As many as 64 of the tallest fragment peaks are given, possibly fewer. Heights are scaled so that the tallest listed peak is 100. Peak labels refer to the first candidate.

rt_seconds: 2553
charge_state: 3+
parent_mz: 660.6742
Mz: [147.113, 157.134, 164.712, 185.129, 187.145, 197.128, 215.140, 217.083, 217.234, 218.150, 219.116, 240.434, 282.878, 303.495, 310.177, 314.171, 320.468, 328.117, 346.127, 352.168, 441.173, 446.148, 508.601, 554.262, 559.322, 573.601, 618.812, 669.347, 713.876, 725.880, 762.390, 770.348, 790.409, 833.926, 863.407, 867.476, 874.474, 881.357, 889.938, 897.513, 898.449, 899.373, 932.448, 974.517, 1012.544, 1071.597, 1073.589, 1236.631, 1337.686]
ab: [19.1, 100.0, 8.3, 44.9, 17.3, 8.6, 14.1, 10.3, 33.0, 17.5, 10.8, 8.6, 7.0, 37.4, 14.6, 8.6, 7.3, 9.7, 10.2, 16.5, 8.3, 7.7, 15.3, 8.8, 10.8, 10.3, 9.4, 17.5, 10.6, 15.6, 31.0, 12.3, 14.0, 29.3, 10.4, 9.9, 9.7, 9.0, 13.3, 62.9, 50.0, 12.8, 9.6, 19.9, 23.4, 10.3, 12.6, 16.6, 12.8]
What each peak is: 147.113 is y1; 218.150 is y2; 559.322 is y5; 897.513 is y8; 1012.544 is y9; 1236.631 is y11; 618.812 is y11(2+); 1337.686 is y12; 669.347 is y12(2+); 725.880 is y13(2+); 790.409 is y14(2+); 833.926 is y15(2+); 898.449 is y16(2+); 185.129 is b2; 314.171 is b3; 889.938 is y16-17(2+); 157.134 is a2; 187.145 is IT-28 internal; 197.128 is IT-18 internal; 215.140 is IT internal; 217.083 is ES internal; 328.117 is ESE-18 internal; 346.127 is ESE internal; 441.173 is TSHD internal
Matches:
1. ALESEITSHDPQLQNVAK (prob. 0.99)
Calculated mass: 1978.9960 Da
Precursor error: +2.4 ppm
Intensity explained: 61%
Bond coverage: 11 of 17
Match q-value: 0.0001
From protein: Spectrin beta chain (beta-Spec, Q00963)
Protein positions: 679-696
Species: Drosophila melanogaster
Neutral mass: 1979.001 Da
Residues whose order the peaks leave open: A1-L2, S8-H9, P11-L13, Q14-V16

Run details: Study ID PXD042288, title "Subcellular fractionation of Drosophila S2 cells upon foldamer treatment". The analysed material came from Drosophila melanogaster. Protease used: trypsin. Mass spectrometer: Q Exactive HF. Fragmentation method: HCD.